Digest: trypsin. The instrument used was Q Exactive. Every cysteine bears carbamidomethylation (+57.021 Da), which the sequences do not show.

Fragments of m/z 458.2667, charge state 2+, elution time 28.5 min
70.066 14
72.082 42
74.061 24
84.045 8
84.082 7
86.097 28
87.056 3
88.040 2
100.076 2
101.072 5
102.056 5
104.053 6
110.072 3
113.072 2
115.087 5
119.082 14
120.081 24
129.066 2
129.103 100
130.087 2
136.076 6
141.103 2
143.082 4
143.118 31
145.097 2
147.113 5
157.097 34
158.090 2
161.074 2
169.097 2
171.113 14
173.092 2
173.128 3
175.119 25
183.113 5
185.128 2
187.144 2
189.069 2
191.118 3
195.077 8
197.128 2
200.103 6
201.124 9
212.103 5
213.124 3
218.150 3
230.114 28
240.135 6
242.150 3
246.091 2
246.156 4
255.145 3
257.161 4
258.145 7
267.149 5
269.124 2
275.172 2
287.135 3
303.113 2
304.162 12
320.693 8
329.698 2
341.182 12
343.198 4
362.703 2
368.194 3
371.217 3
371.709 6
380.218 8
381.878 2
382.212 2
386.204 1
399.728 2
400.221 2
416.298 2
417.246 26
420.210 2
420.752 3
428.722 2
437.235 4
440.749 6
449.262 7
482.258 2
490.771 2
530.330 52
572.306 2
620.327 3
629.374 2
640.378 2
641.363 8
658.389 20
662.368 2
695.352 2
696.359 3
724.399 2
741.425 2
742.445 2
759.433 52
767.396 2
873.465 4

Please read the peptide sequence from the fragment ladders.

Precursor record: m/z 458.2667 | charge 2+ | neutral mass 914.519 Da.

Here is the y series, read from the C-terminus and starting from water plus a proton (19.018):
y1 175.119: +156.101 = R
y2 304.162: +129.043 = E
y3 417.246: +113.084 = L/I
y4 530.330: +113.084 = L/I
y5 658.389: +128.059 = Q
y6 759.433: +101.044 = T
MH+ - last y ion: 156.09 = a gap that fits R, or G + V (order open)

From a start of one proton (1.007), the b ions read from the N-terminal end:
b? 157.097: +156.090 = a gap that fits R, or G + V (order open)
b? 258.145: +101.048 = T
b? 386.204: +128.059 = Q

So far the sequence reads {156.090}TQLLER, with masses in place of the unread parts. Any L could be I.

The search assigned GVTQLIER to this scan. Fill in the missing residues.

GV weighs 156.090, for the gap of 156.090.
Total: 914.519 Da calculated, 914.519 Da from the precursor.

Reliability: 0.99
Fragment ions: {"72.08": "V immonium", "74.06": "T immonium", "84.05": "E-H2O immonium", "86.10": "L/I immonium", "101.07": "Q immonium", "102.06": "E immonium", "129.10": "a2", "157.10": "b2", "158.09": "y1-NH3", "173.13": "internal-VT-CO", "175.12": "y1", "183.11": "internal-VT-H2O", "201.12": "internal-VT", "212.10": "internal-TQ-H2O", "230.11": "internal-TQ", "240.14": "b3-H2O", "242.15": "internal-QL", "258.15": "b3", "287.14": "y2-NH3", "304.16": "y2", "320.69": "y5-H2O++", "329.70": "y5++", "343.20": "internal-TQL", "368.19": "b4-H2O", "371.22": "y6-H2O++", "371.71": "y6-NH3++", "380.22": "y6++", "386.20": "b4", "400.22": "y3-NH3", "417.25": "y3", "420.75": "y7-H2O++", "449.26": "precursor-H2O++", "482.26": "b5-NH3", "530.33": "y4", "640.38": "y5-H2O", "641.36": "y5-NH3", "658.39": "y5", "759.43": "y6"}